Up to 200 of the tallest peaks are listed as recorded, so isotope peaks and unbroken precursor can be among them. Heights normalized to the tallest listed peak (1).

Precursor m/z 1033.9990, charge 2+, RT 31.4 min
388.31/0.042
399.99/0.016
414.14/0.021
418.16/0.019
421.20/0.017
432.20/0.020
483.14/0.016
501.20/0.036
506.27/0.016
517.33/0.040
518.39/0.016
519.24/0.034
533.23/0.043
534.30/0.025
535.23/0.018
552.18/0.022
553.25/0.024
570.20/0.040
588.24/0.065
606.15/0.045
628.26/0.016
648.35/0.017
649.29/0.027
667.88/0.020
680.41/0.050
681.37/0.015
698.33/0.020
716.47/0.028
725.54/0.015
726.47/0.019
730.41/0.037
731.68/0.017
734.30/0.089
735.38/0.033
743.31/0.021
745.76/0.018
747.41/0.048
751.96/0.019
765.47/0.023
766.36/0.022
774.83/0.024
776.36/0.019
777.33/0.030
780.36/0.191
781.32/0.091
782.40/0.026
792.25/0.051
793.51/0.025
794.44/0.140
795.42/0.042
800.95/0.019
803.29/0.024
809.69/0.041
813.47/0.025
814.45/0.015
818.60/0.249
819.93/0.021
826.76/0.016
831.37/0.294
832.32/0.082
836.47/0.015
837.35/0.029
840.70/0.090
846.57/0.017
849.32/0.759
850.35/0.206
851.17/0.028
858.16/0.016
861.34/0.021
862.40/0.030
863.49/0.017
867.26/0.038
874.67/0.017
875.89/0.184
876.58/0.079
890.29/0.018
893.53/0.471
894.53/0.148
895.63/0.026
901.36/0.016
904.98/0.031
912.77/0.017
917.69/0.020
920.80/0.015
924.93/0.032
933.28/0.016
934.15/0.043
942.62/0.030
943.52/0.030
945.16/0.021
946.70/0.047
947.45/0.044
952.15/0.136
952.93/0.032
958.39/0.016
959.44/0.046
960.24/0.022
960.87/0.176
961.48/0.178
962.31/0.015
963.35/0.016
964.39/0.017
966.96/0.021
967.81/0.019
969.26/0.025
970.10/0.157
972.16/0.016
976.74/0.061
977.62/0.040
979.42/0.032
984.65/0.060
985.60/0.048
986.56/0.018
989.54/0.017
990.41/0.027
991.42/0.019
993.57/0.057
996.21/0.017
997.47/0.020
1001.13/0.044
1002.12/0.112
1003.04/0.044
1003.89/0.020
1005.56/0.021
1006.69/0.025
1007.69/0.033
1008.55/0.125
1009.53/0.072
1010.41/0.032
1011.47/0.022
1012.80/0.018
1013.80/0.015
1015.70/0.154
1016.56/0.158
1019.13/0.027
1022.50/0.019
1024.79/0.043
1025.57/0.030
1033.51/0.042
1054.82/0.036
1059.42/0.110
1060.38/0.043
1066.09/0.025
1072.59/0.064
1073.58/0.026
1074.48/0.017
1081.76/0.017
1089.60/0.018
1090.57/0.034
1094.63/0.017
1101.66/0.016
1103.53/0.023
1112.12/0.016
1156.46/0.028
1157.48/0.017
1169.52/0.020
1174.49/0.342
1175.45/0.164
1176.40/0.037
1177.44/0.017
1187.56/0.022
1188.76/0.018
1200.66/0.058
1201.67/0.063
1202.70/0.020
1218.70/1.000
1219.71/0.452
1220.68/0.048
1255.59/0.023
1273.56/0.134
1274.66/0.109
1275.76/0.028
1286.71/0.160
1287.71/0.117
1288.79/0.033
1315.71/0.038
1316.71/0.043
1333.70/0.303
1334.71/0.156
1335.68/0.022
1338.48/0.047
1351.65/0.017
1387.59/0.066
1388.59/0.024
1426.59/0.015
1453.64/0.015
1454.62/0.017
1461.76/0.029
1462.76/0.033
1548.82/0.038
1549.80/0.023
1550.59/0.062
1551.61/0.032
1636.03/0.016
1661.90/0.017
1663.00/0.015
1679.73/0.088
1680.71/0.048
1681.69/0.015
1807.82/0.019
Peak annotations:
ion	m/z
y3	388.31
b5-H2O	414.14
b5	432.20
b6-H2O	501.20
y4	517.33
y4 13C	518.39
b6	519.24
b7-H2O	588.24
b7	606.15
y5	680.41
y5 13C	681.37
b8	734.30
b8 13C	735.38
y6	794.44
y6 13C	795.42
y14^2	818.60
b9-H2O or b16-H2O^2	831.37
b9	849.32
b9 13C	850.35
y15^2	875.89
y7	893.53
y7 13C	894.53
b18^2	960.87
y8	1008.55
y8 13C	1009.53
b11	1059.42
b11 13C	1060.38
b12-H2O	1156.46
b12	1174.49
b12 13C	1175.45
y10-H2O	1200.66
y10-NH3	1201.67
y10-NH3 13C	1202.70
y10	1218.70
y10 13C	1219.71
b13-H2O	1255.59
b13	1273.56
b13 13C	1274.66
y11-H2O	1315.71
y11-NH3	1316.71
y11	1333.70
y11 13C	1334.71
b14	1387.59
b14 13C	1388.59
y12	1461.76
y13	1548.82
y13 13C	1549.80
b15	1550.59
b15 13C	1551.61
b16	1679.73
b16 13C	1680.71
Call: GGSDDSSKDPIDVNYEKLK, probability 99%
Modifications: none; Calculated monoisotopic mass: 2065.9804 Da; Precursor error: +1.5 ppm; Intensity explained: 57%; Bonds covered: 13 of 18; Neutral mass: 2065.983 Da

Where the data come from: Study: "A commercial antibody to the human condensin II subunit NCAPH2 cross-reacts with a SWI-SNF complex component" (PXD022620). The biological source of the sample is Homo sapiens. Experimental condition: extract: on-bead tryptic digest of immunoprecipitate; method: Orbitrap Fusion Lumos, 50 cm C18 column. Digestion of the proteins employed trypsin. MS/MS fragmentation: CID. Expect fragment mass errors of up to 0.5 m/z.